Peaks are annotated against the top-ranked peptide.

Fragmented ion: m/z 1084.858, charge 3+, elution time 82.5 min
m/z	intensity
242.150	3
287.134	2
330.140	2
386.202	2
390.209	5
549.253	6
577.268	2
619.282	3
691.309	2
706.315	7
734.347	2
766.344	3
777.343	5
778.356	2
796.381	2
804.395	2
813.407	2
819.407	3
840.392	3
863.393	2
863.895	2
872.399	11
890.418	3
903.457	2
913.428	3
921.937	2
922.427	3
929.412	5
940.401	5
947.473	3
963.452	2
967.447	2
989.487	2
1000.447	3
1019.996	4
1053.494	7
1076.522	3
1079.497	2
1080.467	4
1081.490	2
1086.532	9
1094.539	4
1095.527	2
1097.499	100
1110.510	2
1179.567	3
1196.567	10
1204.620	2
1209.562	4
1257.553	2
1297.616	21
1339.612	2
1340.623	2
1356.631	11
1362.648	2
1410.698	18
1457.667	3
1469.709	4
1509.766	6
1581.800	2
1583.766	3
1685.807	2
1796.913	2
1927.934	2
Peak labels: {"390.209": "y(3)", "619.282": "y(5)", "766.344": "y(6)", "929.412": "y(7)", "1000.447": "y(8)", "1097.499": "y(9)", "549.253": "y(9)++", "1196.567": "y(10)", "1297.616": "y(11)", "1410.698": "y(12)", "1509.766": "y(13)", "577.268": "b(5)", "706.315": "b(6)", "777.343": "b(7)", "940.401": "b(8)", "1053.494": "b(9)", "1110.510": "b(10)", "1257.553": "b(11)", "1457.667": "b(13)", "872.399": "b(16)++", "921.937": "b(17)++", "1079.497": "y(9)-H2O", "1080.467": "y(9)-NH3", "989.487": "b(9)-CH4SO", "863.393": "b(16)-H2O++", "863.895": "b(16)-NH3++", "913.428": "b(17)-NH3++", "1019.996": "b(19)-H2O++", "287.134": "internal TNA", "386.202": "internal VTNA"}
Proposed sequence: M(+15.99)KETAEAYLGM(+15.99)TVTNAVITVPAYFNDSQR
Confidence in the match: confident
Mods: oxidation on M1 and oxidation on M11
Theoretical neutral mass: 3251.5479 Da
Share of listed intensity explained: 72%
Bonds covered: 18 of 28
Organism: Nasonia vitripennis
Precursor neutral mass: 3251.552 Da

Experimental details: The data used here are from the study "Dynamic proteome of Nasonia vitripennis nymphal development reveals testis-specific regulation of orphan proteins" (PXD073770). Sample origin: Nasonia vitripennis. Enzyme used for proteolysis: trypsin. Run on Q Exactive HF.